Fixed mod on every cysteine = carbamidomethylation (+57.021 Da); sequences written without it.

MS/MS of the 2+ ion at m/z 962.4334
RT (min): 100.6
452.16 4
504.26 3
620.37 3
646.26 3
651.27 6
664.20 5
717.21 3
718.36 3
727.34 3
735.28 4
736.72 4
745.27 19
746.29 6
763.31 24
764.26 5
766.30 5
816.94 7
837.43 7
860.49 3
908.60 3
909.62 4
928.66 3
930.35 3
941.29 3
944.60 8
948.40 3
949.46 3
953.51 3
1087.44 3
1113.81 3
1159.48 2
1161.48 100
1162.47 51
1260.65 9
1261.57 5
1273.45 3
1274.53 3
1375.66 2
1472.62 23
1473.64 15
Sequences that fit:
#1 FGSCPDVPVQADFDVDR: firm, 99%
Elemental formula: C83H122N22O29S
Theoretical neutral mass: 1922.8469 Da
Matched intensity: 84%
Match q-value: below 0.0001
Protein match: Apolipoprotein D (A0A8W8JWH3)
Order not fixed by the main ion series: F1-S3, P8-Q10, D14-R17
Fragment ions:
452.16 4 <b4>
504.26 3 <y4>
620.37 3 <none>
646.26 3 <b6-H2O>
651.27 6 <y5>
664.20 5 <b6>
717.21 3 <none>
718.36 3 <none>
727.34 3 <none>
735.28 4 <a7>
736.72 4 <none>
745.27 19 <b7-H2O>
746.29 6 <none>
763.31 24 <b7>
764.26 5 <b7 isotope>
766.30 5 <y6>
816.94 7 <y14^2+>
837.43 7 <y7>
860.49 3 <none>
908.60 3 <none>
909.62 4 <none>
928.66 3 <none>
930.35 3 <none>
941.29 3 <none>
944.60 8 <none>
948.40 3 <y8-NH3>
949.46 3 <none>
953.51 3 <precursor-H2O^2+>
1087.44 3 <b10>
1113.81 3 <none>
1159.48 2 <none>
1161.48 100 <y10>
1162.47 51 <y10 isotope>
1260.65 9 <y11>
1261.57 5 <y11 isotope>
1273.45 3 <b12>
1274.53 3 <b12 isotope>
1375.66 2 <y12>
1472.62 23 <y13>
1473.64 15 <y13 isotope>

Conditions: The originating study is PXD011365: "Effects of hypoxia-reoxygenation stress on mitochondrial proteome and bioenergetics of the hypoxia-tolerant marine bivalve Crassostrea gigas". The material is from Magallana gigas. Recorded for this sample: material: gill mitochondria; extract: phosphoprotein-enriched mitochondrial proteins. Proteins were digested with trypsin. The fragmentation method was CID. MS2 resolution: low (0.5 m/z tolerance).